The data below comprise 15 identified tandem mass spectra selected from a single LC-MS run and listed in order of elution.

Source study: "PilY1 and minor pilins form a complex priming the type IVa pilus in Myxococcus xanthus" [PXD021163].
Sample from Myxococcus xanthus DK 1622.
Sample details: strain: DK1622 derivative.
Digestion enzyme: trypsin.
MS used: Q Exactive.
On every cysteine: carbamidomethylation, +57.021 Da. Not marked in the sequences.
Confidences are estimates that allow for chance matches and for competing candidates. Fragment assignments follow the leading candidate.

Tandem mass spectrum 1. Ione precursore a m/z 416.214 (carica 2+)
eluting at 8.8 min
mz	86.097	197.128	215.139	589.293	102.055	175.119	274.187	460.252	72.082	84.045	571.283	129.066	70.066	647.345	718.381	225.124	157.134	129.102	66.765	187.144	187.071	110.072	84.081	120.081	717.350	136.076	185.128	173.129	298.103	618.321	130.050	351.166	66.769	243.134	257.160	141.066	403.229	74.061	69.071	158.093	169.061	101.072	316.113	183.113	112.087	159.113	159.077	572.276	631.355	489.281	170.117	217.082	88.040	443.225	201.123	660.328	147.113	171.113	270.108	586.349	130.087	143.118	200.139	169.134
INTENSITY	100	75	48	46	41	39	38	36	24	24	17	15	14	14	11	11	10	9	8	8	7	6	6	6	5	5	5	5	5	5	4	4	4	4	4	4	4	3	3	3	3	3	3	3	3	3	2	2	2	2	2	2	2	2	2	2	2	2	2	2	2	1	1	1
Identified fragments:
72.082	imm V
84.045	imm E-H2O
86.097	imm L/I
102.055	a1
112.087	imm R-NH3
158.093	y1-NH3
159.077	int(EG-CO)
169.061	int(EG-H2O)
175.119	y1
187.071	int(EG)
215.139	a2
225.124	b2-H2O
243.134	b2
257.160	y2-NH3
274.187	y2
298.103	int(EGE-H2O)
316.113	int(EGE)
403.229	y3
443.225	y4-NH3
460.252	y4
571.283	y5-H2O
589.293	y5
Top candidate: EIEGEVR (0.99)
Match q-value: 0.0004 | From protein: Outer membrane efflux protein (MXAN_4176, Q1D4S2) | Measured neutral mass: 830.413 Da

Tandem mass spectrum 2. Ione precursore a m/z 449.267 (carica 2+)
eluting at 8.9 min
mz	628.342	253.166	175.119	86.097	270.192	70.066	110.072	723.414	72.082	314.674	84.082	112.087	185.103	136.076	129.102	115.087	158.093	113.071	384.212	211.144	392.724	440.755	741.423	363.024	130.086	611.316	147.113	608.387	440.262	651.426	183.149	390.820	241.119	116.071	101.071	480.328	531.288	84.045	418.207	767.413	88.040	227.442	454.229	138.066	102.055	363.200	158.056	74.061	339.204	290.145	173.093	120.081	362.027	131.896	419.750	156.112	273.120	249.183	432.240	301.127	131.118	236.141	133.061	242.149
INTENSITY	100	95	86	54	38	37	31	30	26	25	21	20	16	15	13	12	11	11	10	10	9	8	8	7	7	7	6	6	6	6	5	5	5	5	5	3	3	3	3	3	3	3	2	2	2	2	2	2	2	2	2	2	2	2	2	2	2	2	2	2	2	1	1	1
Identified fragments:
70.066	imm P
84.045	imm Q-NH3
86.097	imm L/I
88.040	imm D
101.071	imm Q
112.087	imm R-NH3
158.093	y1-NH3
175.119	y1
183.149	int(PL-CO)
211.144	int(PL)
242.149	int(LQ)
253.166	b2-NH3
270.192	b2
273.120	y2-NH3
290.145	y2
314.674	y5++
339.204	int(PLQ)
384.212	y6-NH3++
392.724	y6++
418.207	y3
440.262	precursor-H2O++
440.755	precursor-NH3++
454.229	int(PLQD)
480.328	b4
531.288	y4
608.387	b5
611.316	y5-NH3
628.342	y5
723.414	b6
767.413	y6-NH3
Top candidate: IRPLQDR (0.99)
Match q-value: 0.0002 | From protein: Co-chaperonin GroES (groES, Q1D2S2) | Measured neutral mass: 896.519 Da

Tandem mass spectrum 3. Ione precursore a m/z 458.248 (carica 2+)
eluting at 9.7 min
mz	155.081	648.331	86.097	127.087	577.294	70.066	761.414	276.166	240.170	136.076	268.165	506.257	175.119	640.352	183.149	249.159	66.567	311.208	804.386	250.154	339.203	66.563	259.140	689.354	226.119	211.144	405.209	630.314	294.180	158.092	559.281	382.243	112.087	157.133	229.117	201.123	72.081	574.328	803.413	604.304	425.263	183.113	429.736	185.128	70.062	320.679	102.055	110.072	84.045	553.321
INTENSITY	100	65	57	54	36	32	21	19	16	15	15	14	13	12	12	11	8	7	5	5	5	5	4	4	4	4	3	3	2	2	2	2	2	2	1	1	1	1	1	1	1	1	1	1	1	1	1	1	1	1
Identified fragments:
70.066	imm P
84.045	imm E-H2O
86.097	imm L/I
102.055	imm E
112.087	imm R-NH3
127.087	a2
155.081	b2
157.133	int(IA-CO)
158.092	y1-NH3
175.119	y1
183.149	int(PI-CO)
185.128	int(IA)
211.144	int(PI)
240.170	a3
250.154	b3-H2O
259.140	y2-NH3
268.165	b3
276.166	y2
311.208	a4
339.203	b4
405.209	y3
429.736	y8++
506.257	y4
559.281	y5-H2O
577.294	y5
630.314	y6-H2O
648.331	y6
761.414	y7
Top candidate: GPIAATETR (0.99)
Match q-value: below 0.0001 | From protein: ATP synthase subunit alpha (atpA, Q1CWT2) | Measured neutral mass: 914.481 Da
Further peaks fit a co-eluting peptide: LYSQLHR/2 at m/z 458.75, with y3 425.263, y4 553.321, y5 640.352, y6 803.413

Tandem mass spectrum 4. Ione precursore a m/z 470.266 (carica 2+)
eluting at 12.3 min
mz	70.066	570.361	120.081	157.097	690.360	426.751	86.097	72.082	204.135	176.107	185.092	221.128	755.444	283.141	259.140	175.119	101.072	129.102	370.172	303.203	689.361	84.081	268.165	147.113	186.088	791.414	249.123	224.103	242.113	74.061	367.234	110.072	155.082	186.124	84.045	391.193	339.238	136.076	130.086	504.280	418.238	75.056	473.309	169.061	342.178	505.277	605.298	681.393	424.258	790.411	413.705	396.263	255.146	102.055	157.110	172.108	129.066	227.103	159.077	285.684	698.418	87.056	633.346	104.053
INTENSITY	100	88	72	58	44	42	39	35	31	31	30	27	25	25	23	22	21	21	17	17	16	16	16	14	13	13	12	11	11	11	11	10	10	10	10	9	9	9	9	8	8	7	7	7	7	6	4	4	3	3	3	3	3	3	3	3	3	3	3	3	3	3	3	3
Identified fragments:
70.066	imm P
72.082	imm V
84.045	imm Q-NH3
84.081	imm K-NH3
86.097	imm L/I
101.072	imm Q
129.102	y1-H2O
130.086	y1-NH3
147.113	y1
155.082	int(PG)
157.097	a2
185.092	b2
186.088	int(GQ)
186.124	y2-H2O
204.135	y2
224.103	b3-H2O
242.113	b3
268.165	int(PGL)
283.141	int(PGQ)
285.684	y6++
303.203	y3
342.178	a4
367.234	int(PGLV)
370.172	b4
418.238	y9-NH3++
424.258	int(PGLVG)
426.751	y9++
473.309	y5
570.361	y6
681.393	y7-NH3
698.418	y7
755.444	y8
Top candidate: SPGQPGLVGK (0.99)
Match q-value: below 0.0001 | From protein: TonB dependent receptor (MXAN_6716, Q1CXP0) | Measured neutral mass: 938.517 Da

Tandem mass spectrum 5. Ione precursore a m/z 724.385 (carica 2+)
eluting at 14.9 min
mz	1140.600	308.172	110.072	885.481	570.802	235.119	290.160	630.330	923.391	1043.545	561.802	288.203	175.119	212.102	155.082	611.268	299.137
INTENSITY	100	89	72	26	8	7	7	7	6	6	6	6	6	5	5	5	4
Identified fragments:
110.072	imm H
155.082	int(PG)
175.119	y1
235.119	int(HP)
288.203	y2
290.160	b3-H2O
308.172	b3
561.802	y11-H2O++
570.802	y11++
630.330	y12-H2O++
885.481	y8
1043.545	y10
1140.600	y11
Top candidate: IGHPGTPAATQELR (0.90)
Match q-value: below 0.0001 | Measured neutral mass: 1446.755 Da

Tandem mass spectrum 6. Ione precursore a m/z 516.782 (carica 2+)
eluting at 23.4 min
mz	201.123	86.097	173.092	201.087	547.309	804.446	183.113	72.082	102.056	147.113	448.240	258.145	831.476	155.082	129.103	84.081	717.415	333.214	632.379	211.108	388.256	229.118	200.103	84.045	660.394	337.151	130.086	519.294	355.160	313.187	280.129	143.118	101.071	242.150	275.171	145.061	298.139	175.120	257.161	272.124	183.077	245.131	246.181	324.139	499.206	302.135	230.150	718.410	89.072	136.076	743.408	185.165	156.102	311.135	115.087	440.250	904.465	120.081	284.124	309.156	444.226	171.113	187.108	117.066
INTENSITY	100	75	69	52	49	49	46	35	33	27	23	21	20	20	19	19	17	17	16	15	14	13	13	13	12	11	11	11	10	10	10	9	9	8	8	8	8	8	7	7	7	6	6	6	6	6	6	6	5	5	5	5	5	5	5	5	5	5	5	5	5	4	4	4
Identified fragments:
72.082	imm V
84.045	imm E-H2O
84.081	imm K-NH3
86.097	imm L/I
102.056	a1
117.066	int(SG-CO)
129.103	y1-H2O
130.086	y1-NH3
143.118	int(GI-CO)
145.061	int(SG)
147.113	y1
171.113	int(GI)
187.108	int(VS)
201.123	a2
211.108	b2-H2O
229.118	b2
246.181	y2
258.145	int(SGI)
284.124	int(VDS-H2O)
298.139	b3-H2O
302.135	int(VDS)
333.214	y3
355.160	b4-H2O
448.240	y4
547.309	y5
660.394	y6
717.415	y7
804.446	y8
Top candidate: EVSGIVDSVK (0.99)
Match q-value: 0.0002 | From protein: Methyl-accepting chemotaxis protein (MCP) signaling domain (MXAN_3453, Q1D6S3) | Measured neutral mass: 1031.549 Da

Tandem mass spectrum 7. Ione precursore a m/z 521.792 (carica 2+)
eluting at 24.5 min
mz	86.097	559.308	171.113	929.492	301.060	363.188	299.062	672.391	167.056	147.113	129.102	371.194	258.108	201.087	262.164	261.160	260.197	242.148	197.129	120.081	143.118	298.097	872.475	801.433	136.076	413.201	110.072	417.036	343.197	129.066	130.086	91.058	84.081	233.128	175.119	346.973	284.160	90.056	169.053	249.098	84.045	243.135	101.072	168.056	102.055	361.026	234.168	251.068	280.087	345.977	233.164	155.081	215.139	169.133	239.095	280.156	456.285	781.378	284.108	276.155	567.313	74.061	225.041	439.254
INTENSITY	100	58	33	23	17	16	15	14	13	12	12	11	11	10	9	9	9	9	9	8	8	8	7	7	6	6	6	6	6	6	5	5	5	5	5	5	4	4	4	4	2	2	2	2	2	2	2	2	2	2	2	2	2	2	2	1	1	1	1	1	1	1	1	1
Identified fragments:
84.045	imm E-H2O
84.081	imm K-NH3
86.097	imm L/I
101.072	int(GA-CO)
102.055	imm E
129.066	int(GA)
129.102	y1-H2O
130.086	y1-NH3
143.118	a2
147.113	y1
169.133	int(PV-CO)
171.113	b2
197.129	int(PV)
201.087	int(AE)
215.139	int(EI-CO)
242.148	b3
243.135	int(EI)
258.108	int(GAE)
276.155	y2
280.156	y5++
284.160	int(PVS)
343.197	a4
363.188	y3
371.194	b4
413.201	int(PVSE)
439.254	int(EIPV)
559.308	y5
672.391	y6
801.433	y7
872.475	y8
929.492	y9
Top candidate: LGAEIPVSEK (0.99)
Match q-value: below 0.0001 | From protein: Uncharacterized protein (MXAN_1353, Q1DCL3) | Measured neutral mass: 1041.569 Da

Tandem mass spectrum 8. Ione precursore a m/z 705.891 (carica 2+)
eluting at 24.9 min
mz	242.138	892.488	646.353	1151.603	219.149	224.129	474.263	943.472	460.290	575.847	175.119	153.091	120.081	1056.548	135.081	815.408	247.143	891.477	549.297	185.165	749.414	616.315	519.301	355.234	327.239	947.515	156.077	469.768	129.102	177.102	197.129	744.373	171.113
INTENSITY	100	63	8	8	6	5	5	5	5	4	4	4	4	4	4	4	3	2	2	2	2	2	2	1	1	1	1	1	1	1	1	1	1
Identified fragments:
171.113	b2
175.119	y1
327.239	a4
355.234	b4
616.315	y6
744.373	y7
815.408	y8
943.472	y9
1056.548	y10
Top candidate: IGALLQAQGAQGQR (0.90)
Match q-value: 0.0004 | From protein: Non-ribosomal peptide synthetase/polyketide synthase (MXAN_3779, Q1D5W2) | Measured neutral mass: 1409.767 Da

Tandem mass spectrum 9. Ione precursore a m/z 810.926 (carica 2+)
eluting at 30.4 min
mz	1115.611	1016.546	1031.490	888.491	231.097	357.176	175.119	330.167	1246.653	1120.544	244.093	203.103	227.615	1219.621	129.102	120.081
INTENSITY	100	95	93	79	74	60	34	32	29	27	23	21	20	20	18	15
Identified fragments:
175.119	y1
244.093	b3-H2O
357.176	b4-H2O
888.491	y8
1016.546	y9
1115.611	y10
1246.653	y11
Top candidate: SSSLMVQTQVQGVTR (0.90)
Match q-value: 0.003 | From protein: Bacterial Ig-like domain (Group 1)/fibronectin type III domain protein (MXAN_5837, Q1D049) | Measured neutral mass: 1619.837 Da

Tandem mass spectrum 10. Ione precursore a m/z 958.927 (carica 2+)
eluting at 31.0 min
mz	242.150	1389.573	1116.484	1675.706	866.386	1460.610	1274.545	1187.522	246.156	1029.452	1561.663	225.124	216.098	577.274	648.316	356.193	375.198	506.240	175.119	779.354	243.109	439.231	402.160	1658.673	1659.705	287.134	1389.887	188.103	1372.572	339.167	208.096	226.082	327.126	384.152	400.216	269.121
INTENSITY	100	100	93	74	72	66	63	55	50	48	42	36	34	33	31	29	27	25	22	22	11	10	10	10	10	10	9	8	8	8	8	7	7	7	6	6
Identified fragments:
175.119	y1
188.103	int(NT-CO)
216.098	int(NT)
225.124	b2-NH3
242.150	b2
243.109	int(QN)
246.156	y2
287.134	int(NTA)
339.167	b3-NH3
356.193	b3
375.198	y3
402.160	int(NTAD)
439.231	b4-H2O
506.240	y4
577.274	y5
648.316	y6
779.354	y7
866.386	y8
1029.452	y9
1116.484	y10
1187.522	y11
1274.545	y12
1389.573	y13
1460.610	y14
1561.663	y15
1658.673	y16-NH3
1675.706	y16
Top candidate: LQNTADSASYSMAAMEAR (0.99)
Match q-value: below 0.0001 | From protein: Putative Flp pilus-assembly TadG-like N-terminal domain-containing protein (MXAN_4659, Q1D3E8) | Measured neutral mass: 1915.839 Da

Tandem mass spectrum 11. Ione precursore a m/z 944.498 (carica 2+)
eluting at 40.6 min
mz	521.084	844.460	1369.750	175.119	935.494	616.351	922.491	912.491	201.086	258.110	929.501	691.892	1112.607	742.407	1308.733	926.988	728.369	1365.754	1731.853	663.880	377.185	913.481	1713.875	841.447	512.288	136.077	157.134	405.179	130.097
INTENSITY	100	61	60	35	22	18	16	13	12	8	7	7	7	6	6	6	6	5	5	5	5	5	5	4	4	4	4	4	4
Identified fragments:
175.119	y1
201.086	b2
258.110	b3
405.179	b4
512.288	y4-NH3
616.351	y5
691.892	y13++
728.369	y6-NH3
742.407	y14++
841.447	y7-NH3
844.460	y16++
912.491	y8-NH3
929.501	y8
935.494	precursor-H2O++
1112.607	y10-NH3
1308.733	y12-NH3
1365.754	y13-NH3
1713.875	b17
Top candidate: AEGFTGPVTVALESPTRR (0.90)
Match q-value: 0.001 | From protein: Uncharacterized protein (MXAN_1372, Q1DCJ4) | Measured neutral mass: 1886.981 Da

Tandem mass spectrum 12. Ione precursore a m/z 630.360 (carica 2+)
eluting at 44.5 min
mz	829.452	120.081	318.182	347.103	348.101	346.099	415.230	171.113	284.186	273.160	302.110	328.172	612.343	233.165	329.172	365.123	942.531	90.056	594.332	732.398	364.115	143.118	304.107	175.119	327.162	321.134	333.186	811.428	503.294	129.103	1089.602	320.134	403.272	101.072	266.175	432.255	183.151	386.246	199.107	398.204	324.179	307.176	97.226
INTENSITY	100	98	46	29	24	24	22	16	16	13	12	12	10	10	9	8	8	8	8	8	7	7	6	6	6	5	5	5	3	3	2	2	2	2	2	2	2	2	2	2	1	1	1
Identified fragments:
101.072	imm Q
120.081	imm F
143.118	a2
171.113	b2
175.119	y1
199.107	int(PT)
307.176	y6-H2O++
318.182	b3
333.186	y3
398.204	int(PTQA)
415.230	y8++
432.255	y4
503.294	y5
732.398	y7
811.428	b8-NH3
829.452	y8
942.531	y9
1089.602	y10
Top candidate: GLFLPTQAVSAR (0.99)
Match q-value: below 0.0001 | From protein: Efflux transporter, RND family, MFP subunit (MXAN_2968, Q1D846) | Measured neutral mass: 1258.705 Da

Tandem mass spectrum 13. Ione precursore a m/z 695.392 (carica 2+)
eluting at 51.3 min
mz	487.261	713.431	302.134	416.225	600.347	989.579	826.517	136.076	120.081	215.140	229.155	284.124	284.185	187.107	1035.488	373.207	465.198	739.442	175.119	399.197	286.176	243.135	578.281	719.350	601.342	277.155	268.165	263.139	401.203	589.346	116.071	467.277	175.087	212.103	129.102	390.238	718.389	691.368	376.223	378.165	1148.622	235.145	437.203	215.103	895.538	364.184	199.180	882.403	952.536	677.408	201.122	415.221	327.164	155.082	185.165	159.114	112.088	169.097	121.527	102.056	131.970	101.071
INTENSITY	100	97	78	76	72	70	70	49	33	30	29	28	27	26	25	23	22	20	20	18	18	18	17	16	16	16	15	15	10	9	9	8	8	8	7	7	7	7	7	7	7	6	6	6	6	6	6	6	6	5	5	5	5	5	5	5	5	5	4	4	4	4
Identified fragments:
112.088	imm R-NH3
136.076	imm Y
155.082	int(PG)
159.114	a2
169.097	b2-H2O
175.119	y1
187.107	b2
215.103	int(DV)
235.145	int(VY-CO)
263.139	int(VY)
277.155	int(YL)
284.124	b3-H2O
302.134	b3
373.207	a4
376.223	int(VYL)
378.165	int(DVY)
390.238	int(YLL)
399.197	y4-NH3
401.203	b4
416.225	y4
465.198	int(SDVY)
487.261	y5
600.347	y6
713.431	y7
826.517	y8
989.579	y9
Top candidate: VSDVYLLLAPGSR (0.99)
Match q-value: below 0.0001 | From protein: Lipoprotein (MXAN_5737, Q1D0E9) | Measured neutral mass: 1388.769 Da

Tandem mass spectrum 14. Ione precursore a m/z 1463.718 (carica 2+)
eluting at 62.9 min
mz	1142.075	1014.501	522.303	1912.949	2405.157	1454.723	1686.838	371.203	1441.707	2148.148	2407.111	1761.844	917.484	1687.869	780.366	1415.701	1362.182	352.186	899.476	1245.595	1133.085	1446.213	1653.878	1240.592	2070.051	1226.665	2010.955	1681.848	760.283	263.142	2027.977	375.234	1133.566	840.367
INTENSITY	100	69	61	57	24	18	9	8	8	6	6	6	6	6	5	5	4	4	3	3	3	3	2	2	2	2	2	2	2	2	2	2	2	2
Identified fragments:
371.203	int(DVR)
375.234	y3
522.303	y4
899.476	b9
1014.501	b10
1133.085	y21-H2O++
1133.566	y21-NH3++
1142.075	y21++
1240.592	b12
1245.595	y11
1415.701	y13
1454.723	precursor-H2O++
1681.848	b17
1686.838	y16
1912.949	y18
2010.955	y19-NH3
2027.977	y19
2070.051	b21
2405.157	b24
Top candidate: FGGPIGDVRDPETGLGIGTMVYGDFSIR (0.90)
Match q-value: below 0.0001 | From protein: Antifreeze protein (MXAN_5582, Q1D0V2) | Measured neutral mass: 2925.421 Da

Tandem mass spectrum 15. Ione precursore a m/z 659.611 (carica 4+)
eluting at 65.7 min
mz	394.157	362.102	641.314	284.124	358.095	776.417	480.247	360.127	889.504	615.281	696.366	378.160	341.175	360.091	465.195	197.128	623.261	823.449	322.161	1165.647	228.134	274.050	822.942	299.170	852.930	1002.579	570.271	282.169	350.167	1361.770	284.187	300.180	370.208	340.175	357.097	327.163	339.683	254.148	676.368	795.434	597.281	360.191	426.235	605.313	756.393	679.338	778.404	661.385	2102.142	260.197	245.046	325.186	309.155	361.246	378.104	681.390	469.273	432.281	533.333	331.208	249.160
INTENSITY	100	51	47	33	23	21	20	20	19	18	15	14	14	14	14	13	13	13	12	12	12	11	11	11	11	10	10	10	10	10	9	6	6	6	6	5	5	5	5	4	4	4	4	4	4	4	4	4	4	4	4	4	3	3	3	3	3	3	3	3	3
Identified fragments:
228.134	b2
260.197	y2
284.124	int(PAD)
299.170	b3
309.155	int(PTQ-H2O)
325.186	int(QVP)
327.163	int(PTQ)
360.191	int(PVY)
361.246	y3
370.208	b4
426.235	int(PTQV)
432.281	y4
480.247	int(PVPAD)
533.333	y5
661.385	y6
679.338	b7-NH3
681.390	y12++
696.366	b7
776.417	y7
778.404	b8-NH3
795.434	b8
822.942	y15++
823.449	y15++ M+1
889.504	y8
1002.579	y9
1165.647	y10
1361.770	y12
Top candidate: LNAAPTQVPVPADPVYLLDQTATIK (0.99)
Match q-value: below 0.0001 | From protein: Lipoprotein (MXAN_7039, Q1CWS1) | Measured neutral mass: 2634.415 Da